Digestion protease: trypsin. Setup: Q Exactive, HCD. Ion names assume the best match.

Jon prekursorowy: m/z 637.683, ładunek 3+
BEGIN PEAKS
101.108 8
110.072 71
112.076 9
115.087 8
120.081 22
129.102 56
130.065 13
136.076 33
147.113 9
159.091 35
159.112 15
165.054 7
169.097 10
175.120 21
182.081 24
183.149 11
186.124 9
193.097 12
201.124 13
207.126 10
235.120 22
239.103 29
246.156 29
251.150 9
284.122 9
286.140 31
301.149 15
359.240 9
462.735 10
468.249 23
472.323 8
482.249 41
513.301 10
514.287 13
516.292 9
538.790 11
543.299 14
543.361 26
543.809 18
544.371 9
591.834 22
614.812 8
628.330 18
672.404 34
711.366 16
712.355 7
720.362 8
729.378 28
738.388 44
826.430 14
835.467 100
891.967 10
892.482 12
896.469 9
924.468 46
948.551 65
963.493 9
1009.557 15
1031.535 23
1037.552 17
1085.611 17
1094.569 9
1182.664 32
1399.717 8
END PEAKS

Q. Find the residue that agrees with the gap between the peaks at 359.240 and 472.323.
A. That is a gap of 113.083, so it matches leucine or isoleucine (L/I) (residue mass 113.084).

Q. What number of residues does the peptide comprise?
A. The peptide has 17 residues.

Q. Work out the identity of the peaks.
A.
mz,ion
101.108,a(1)+
110.072,imm H
136.076,imm Y
169.097,b(2)-NH3+
175.120,y(1)+
186.124,b(2)+
235.120,PH internal
246.156,y(2)+
251.150,HL internal
284.122,b(3)-NH3+
286.140,GDL internal
301.149,b(3)+
359.240,y(3)+
472.323,y(4)+
482.249,b(9)++
513.301,b(5)+
538.790,b(10)++
543.361,y(5)+
591.834,y(10)++
628.330,b(6)+
672.404,y(6)+
711.366,b(7)-H2O+
712.355,b(7)-NH3+
720.362,b(13)++
729.378,b(7)+
826.430,b(8)+
835.467,y(7)+
891.967,y(16)++
948.551,y(8)+
963.493,b(9)+
1085.611,y(9)+
1182.664,y(10)+

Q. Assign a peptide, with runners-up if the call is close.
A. KGDLVDTPHLYEALLAR
Est. probability: 99%

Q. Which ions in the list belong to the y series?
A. y1, y2, y3, y4, y5, y6, y7, y8, y9, y10 and y16.

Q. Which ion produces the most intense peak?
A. The peak at m/z 835.467 is y(7)+: the last 7 residues (YEALLAR), charge 1+.